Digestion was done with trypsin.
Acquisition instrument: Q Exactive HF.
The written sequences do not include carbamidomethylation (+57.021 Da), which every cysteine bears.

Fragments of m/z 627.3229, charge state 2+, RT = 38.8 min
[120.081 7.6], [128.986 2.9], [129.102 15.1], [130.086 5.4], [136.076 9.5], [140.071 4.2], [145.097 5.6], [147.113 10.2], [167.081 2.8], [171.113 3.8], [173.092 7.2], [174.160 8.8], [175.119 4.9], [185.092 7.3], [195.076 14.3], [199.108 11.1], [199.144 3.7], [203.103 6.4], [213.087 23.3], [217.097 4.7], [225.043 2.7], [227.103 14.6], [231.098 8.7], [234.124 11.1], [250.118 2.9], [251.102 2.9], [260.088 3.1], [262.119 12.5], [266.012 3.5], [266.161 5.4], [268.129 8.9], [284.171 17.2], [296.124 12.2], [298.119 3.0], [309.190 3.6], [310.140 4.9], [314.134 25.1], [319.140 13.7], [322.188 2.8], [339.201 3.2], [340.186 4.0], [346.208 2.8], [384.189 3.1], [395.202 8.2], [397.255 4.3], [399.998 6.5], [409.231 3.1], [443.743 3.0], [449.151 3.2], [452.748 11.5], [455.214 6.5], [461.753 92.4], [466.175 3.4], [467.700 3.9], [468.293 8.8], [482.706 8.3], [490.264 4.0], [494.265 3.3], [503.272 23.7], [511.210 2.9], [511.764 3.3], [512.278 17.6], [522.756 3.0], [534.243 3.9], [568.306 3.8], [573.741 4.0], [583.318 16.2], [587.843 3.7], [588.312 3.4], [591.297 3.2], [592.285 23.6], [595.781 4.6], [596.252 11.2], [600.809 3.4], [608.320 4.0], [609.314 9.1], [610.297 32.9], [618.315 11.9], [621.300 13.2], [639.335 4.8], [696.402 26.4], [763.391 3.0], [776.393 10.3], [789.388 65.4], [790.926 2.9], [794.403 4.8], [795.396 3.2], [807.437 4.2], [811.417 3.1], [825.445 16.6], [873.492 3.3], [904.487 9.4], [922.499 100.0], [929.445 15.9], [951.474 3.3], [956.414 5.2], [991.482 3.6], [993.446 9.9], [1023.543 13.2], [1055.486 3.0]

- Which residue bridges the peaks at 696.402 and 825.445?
  Measured gap 129.043 versus residue mass 129.043: a match to glutamate (E).

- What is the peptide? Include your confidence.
  ETTPELDALHK [almost certain]

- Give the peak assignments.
  147.113 [y1 +K], 284.171 [y2 +H], 397.255 [y3 +L], 468.293 [y4 +A], 583.318 [y5 +D], 696.402 [y6 +L], 825.445 [y7 +E], 922.499 [y8 +P], 461.753 [y8 2+], 1023.543 [y9 +T], 512.278 [y9 2+], 231.098 [b2 +ET], 129.102 [y1-H2O], 130.086 [y1-NH3], 266.161 [y2-H2O], 807.437 [y7-H2O], 904.487 [y8-H2O], 452.748 [y8-H2O 2+], 503.272 [y9-H2O 2+], 213.087 [b2-H2O], 314.134 [b3-H2O], 203.103 [a2], 618.315 [prec-H2O 2+], 171.113 [internal TP-CO], 199.108 [internal TP], 227.103 [internal PE], 322.188 [internal ALH], 340.186 [internal PEL], 455.214 [internal PELD], 639.335 [internal PELDAL]
Apparently also in the isolation window: NFGM(+15.99)PAPEGYR (2+, m/z 627.78): 175.119 [y1], 262.119 [b2], 319.140 [b3], 395.202 [y3], 466.175 [b4], 621.300 [y5], 789.388 [y7], 993.446 [y9]